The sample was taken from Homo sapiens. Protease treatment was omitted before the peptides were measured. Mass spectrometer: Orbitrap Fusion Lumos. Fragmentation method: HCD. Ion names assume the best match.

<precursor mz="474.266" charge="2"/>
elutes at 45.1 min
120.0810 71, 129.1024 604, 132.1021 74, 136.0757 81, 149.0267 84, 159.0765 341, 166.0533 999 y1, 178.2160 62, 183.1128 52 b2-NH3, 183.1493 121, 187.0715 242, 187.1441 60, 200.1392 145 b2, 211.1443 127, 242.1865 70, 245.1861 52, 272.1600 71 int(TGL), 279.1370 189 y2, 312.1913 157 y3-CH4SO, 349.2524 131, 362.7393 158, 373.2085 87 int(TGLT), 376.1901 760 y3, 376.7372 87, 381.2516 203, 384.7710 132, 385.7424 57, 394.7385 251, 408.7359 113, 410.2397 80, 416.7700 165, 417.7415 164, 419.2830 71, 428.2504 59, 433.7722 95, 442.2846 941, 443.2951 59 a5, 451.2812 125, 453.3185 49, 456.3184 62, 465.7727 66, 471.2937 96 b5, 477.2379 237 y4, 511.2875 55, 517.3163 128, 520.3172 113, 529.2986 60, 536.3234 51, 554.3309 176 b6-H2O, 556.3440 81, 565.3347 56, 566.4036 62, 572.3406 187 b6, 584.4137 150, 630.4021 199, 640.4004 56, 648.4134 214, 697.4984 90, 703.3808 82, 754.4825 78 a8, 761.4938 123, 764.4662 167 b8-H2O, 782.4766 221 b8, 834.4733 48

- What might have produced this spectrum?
  AKTGLTPLM(ox)
Probability: 0.99
Alternatives: none

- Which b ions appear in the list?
  b2, b5, b6 and b8.

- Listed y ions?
  y1, y2, y3 and y4.